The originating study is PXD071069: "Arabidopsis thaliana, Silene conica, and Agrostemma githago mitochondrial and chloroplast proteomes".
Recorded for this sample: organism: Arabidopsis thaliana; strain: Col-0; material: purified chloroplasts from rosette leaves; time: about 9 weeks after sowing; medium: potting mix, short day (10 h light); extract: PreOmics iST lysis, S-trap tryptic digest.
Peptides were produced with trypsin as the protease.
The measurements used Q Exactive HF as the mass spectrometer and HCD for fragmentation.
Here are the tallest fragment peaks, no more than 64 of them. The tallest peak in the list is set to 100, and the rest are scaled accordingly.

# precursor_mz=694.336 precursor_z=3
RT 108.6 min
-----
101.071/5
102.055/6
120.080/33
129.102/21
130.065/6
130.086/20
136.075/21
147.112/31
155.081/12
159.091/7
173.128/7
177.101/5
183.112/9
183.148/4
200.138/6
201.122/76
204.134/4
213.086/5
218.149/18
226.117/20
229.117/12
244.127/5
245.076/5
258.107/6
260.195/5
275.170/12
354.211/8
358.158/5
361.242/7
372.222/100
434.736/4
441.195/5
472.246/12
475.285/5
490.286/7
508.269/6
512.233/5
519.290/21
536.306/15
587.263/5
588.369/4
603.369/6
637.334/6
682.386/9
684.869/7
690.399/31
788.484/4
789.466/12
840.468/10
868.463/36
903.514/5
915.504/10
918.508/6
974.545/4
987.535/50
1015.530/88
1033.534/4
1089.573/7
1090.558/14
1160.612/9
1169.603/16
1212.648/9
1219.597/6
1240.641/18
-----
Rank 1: DIETAGFQEGDEVSLETLK
Est. probability: 0.99
Modified residues: none; Elemental formula: C89H141N21O36; Calculated monoisotopic mass: 2079.9848 Da; Explained intensity: 46%; Bonds covered: 14 of 18; Protein: Large ribosomal subunit protein uL15c (RPL15, P25873); Location: 165-183; Order taken from the database: D1-I2, T4-G6, F7-Q8
Fragment annotation:
-----
101.071/5 <immonium Q>
102.055/6 <immonium E>
120.080/33 <immonium F>
129.102/21 <y1-H2O>
130.065/6 <?>
130.086/20 <y1-NH3>
136.075/21 <?>
147.112/31 <y1>
155.081/12 <?>
159.091/7 <?>
173.128/7 <?>
177.101/5 <?>
183.112/9 <?>
183.148/4 <?>
200.138/6 <?>
201.122/76 <a2>
204.134/4 <?>
213.086/5 <?>
218.149/18 <?>
226.117/20 <?>
229.117/12 <b2>
244.127/5 <?>
245.076/5 <int(DE)>
258.107/6 <int(QE)>
260.195/5 <y2>
275.170/12 <?>
354.211/8 <?>
358.158/5 <b3>
361.242/7 <y3>
372.222/100 <?>
434.736/4 <?>
441.195/5 <b4-H2O>
472.246/12 <?>
475.285/5 <?>
490.286/7 <y4>
508.269/6 <y9-H2O^2+>
512.233/5 <b5-H2O>
519.290/21 <?>
536.306/15 <?>
587.263/5 <b6>
588.369/4 <?>
603.369/6 <y5>
637.334/6 <?>
682.386/9 <?>
684.869/7 <?>
690.399/31 <y6>
788.484/4 <?>
789.466/12 <y7>
840.468/10 <?>
868.463/36 <?>
903.514/5 <?>
915.504/10 <?>
918.508/6 <y8>
974.545/4 <?>
987.535/50 <?>
1015.530/88 <y9-H2O>
1033.534/4 <y9>
1089.573/7 <?>
1090.558/14 <y10>
1160.612/9 <?>
1169.603/16 <?>
1212.648/9 <?>
1219.597/6 <y11>
1240.641/18 <?>
-----
Likely also present: EVADADSLIASLGK [z=2] - y2 = 204.13; y5 = 475.29; y6 = 588.37; y8 = 788.48; y9 = 903.51; y10 = 974.55; y11 = 1089.57; y12 = 1160.61